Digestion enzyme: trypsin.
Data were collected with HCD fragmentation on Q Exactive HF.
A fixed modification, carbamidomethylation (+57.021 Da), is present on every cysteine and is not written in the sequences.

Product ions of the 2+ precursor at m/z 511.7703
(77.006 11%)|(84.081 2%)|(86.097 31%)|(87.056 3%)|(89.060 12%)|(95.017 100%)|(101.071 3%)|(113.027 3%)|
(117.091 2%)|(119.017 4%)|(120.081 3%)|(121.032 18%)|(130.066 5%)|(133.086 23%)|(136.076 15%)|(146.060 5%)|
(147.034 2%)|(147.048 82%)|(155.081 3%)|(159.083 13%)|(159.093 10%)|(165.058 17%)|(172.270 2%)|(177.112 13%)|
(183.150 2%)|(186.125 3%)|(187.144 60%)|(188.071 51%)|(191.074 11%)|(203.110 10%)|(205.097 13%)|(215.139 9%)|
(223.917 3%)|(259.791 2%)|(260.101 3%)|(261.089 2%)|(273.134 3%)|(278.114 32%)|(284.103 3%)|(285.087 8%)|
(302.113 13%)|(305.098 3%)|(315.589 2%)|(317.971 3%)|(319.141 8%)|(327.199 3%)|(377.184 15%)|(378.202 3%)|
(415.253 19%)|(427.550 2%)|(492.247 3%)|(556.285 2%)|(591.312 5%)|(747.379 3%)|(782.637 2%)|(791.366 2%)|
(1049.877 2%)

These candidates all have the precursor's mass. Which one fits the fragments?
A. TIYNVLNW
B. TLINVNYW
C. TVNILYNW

Option: A; peptide: TIYNVLNW.

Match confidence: 0.99
Peak annotations:
y1	205.097
y2	319.141
b2	215.139
b3	378.202
b4	492.247
b5	591.312
y2-NH3	302.113
y6-NH3	791.366
a2	187.144
int YNV	377.184
Imm-L/I	86.097
Imm-N	87.056
Imm-Y	136.076
Imm-W	159.093